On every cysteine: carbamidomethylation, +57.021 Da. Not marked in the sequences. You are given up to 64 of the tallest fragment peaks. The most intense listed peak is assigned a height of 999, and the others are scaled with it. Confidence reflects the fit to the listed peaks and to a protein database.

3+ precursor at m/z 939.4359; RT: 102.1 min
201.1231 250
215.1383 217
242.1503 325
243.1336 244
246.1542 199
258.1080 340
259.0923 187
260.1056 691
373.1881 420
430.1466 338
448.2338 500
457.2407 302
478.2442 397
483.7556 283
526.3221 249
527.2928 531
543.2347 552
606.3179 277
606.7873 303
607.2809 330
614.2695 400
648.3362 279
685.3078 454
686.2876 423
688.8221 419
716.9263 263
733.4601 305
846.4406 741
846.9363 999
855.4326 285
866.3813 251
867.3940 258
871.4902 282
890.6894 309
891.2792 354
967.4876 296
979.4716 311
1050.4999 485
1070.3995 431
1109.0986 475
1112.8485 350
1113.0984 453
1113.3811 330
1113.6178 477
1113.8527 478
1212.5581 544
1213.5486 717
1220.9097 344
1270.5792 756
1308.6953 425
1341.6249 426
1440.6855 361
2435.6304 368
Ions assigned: y2 +AR (246.1542), y4 +MT (478.2442), y7 +CLD (866.3813), y8 +L (979.4716), y9 +A (1050.4999), y10 +Y (1213.5486), y10^2 (607.2809), y11 +G (1270.5792), y12 +A (1341.6249), y13 +V (1440.6855), b5 (527.2928), b9^2 (448.2338), b10^2 +A (483.7556), b12 +MD (1212.5581), b12^2 (606.7873), int(GEA) (258.1080)
Candidate: RGEAIPEAAAMDYVAGYALCLDMTAR selected as M+1, toss-up, 40%
Observed mass: 2815.286 Da (M+1 peak)

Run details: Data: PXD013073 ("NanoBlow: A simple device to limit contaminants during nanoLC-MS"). The sample is from Mus musculus. Experimental condition: material: brain tryptic digest; dose: 100 ng peptide injected. Proteins were digested with trypsin. The measurements used Q Exactive as the mass spectrometer and HCD for fragmentation.